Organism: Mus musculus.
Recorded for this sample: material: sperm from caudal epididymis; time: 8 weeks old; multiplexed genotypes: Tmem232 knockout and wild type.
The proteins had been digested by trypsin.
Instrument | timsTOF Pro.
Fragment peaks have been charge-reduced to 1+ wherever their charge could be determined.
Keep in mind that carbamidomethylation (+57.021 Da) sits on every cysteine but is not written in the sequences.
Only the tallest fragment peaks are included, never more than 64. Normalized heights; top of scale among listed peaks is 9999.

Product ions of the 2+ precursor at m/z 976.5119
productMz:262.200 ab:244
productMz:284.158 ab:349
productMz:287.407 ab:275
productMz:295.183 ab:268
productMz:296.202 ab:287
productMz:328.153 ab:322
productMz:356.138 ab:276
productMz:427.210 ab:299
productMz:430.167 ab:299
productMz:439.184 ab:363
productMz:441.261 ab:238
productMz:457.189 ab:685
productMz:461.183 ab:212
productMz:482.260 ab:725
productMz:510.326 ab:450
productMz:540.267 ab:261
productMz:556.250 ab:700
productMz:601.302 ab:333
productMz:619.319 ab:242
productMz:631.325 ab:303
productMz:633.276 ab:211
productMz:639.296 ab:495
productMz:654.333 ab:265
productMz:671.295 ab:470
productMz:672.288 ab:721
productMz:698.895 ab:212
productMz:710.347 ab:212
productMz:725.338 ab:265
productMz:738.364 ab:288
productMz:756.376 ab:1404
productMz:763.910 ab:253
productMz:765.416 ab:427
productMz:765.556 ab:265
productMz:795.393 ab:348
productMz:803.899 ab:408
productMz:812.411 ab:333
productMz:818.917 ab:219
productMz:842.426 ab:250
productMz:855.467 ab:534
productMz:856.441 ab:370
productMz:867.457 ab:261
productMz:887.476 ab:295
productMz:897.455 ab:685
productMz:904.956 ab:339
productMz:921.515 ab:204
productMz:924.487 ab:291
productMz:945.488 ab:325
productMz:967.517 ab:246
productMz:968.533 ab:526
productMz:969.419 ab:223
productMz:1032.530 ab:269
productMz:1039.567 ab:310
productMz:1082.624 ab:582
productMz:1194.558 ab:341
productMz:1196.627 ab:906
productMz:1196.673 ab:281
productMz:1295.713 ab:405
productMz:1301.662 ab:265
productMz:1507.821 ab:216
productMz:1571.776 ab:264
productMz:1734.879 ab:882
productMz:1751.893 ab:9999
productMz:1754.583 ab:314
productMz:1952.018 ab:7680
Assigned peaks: 482.260 -> y4; 619.319 -> y5; 968.533 -> y8; 1295.713 -> y11; 698.895 -> y12^2; 1751.893 -> y15; 427.210 -> b4; 556.250 -> b5; 756.376 -> b7; 1196.627 -> b11; 1571.776 -> b14; 601.302 -> y5-18; 818.917 -> y14-18^2; 1734.879 -> y15-17; 867.457 -> y15-18^2; 924.487 -> y16-17^2; 639.296 -> b6-18; 738.364 -> b7-18; 967.517 -> parent-18^2; 1952.018 -> parent; 457.189 -> int PEET
Peptide: SLPEETVDLIVHHTSFK
Estimated probability: 99%
Chemical formula: C88H138N22O28
Mass error: +2.1 ppm
Intensity explained: 66%
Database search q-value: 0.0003
Observed mass: 1951.009 Da